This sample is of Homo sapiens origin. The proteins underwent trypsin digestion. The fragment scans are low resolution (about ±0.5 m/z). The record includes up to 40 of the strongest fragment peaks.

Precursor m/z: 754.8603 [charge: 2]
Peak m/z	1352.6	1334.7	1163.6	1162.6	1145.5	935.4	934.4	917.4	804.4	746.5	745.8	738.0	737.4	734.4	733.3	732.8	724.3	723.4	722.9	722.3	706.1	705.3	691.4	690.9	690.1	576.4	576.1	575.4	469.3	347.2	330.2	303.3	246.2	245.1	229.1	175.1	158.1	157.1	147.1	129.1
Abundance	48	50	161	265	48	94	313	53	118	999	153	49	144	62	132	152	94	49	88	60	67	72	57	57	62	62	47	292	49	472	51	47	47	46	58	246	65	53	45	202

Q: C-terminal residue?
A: R = arginine.

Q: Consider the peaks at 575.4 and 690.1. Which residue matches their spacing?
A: Between the peaks lies a gap of 114.7, matching aspartate (D), for which the residue mass is 115.0.

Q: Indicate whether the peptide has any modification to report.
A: No, nothing to report.

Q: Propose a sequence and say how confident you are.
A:
1) RTMQNTSDLDTAR	99%

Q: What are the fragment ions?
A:
y3	347.2
b8	934.4
y5	575.4
b10	1162.6
y1	175.1
a1	129.1
b10 isotope	1163.6
precursor-H2O 2+	745.8
b8 isotope	935.4
y1-NH3	158.1
y6	690.1
y2-NH3	229.1
y1-H2O	157.1
b8-NH3	917.4
y3-NH3	330.2
b10-NH3	1145.5
y12	1352.6
y2	246.2

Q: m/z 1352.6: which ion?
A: What appears at m/z 1352.6 is y12, namely the last 12 residues (TMQNTSDLDTAR), charge 1+.

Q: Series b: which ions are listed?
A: b8 and b10.